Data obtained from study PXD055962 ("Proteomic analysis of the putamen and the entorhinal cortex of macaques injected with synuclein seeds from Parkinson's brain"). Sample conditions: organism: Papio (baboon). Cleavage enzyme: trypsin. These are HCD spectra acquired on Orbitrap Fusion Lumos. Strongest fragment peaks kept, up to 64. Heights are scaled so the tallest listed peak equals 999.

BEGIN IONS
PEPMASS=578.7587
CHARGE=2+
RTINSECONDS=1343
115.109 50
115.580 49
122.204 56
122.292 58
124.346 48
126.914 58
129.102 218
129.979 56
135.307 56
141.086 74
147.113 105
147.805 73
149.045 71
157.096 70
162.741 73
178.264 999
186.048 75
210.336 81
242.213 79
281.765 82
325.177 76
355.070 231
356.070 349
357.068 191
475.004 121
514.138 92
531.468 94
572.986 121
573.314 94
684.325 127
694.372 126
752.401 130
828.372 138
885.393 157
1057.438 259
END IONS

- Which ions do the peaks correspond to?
  1057.438 is y11, 129.102 is a2, 885.393 is y9, 828.372 is y8, 684.325 is y6, 147.113 is y1, 157.096 is b2

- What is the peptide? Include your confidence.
  * VGDGGSSSTDFK (confidence 0.99)

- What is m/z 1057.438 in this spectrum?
  m/z 1057.438 is y11: the last 11 residues (GDGGSSSTDFK), charge 1+.

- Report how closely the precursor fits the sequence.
  A theoretical m/z of 578.7595 puts the error at -1.3 ppm.

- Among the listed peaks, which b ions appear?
  b2.